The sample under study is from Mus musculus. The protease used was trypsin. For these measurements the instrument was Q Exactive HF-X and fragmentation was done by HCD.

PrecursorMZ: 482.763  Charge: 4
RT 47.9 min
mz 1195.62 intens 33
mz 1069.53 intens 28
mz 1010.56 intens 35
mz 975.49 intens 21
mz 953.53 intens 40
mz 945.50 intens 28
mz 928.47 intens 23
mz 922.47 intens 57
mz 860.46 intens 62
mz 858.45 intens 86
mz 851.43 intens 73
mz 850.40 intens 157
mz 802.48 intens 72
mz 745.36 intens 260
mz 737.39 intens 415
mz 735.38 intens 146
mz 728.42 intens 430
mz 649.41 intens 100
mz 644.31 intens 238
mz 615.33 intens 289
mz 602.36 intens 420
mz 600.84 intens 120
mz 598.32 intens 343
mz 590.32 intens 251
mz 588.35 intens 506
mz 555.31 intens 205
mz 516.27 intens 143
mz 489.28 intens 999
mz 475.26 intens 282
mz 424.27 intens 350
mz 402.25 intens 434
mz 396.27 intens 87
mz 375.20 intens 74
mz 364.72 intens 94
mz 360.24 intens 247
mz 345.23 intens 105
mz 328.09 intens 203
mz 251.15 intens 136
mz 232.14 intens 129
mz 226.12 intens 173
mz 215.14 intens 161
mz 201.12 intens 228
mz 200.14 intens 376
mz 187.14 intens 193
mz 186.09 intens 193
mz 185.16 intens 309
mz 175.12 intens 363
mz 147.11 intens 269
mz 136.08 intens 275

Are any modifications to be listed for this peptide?
None to report.

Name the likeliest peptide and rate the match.
IHQHVLPQGQGMLSGIGR - 99%

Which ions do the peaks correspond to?
489.28 (y5), 402.25 (y4), 728.42 (b6), 602.36 (y6), 175.12 (y1), 598.32 (b11(2+)), 615.33 (b5), 516.27 (b4), 251.15 (b2), 232.14 (y2), 345.23 (y3), 364.72 (b6(2+)), 953.53 (b8), 1010.56 (b9), 1195.62 (b11), 975.49 (y10)

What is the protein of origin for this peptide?
Nuclear pore complex protein Nup133 (Nup133, Q8R0G9), residues 239 to 256.

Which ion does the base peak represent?
At m/z 489.28: y5, corresponding to the last 5 residues (SGIGR), charge 1+.

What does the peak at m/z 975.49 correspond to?
That's y10 at m/z 975.49, in other words the last 10 residues (GQGMLSGIGR), charge 1+.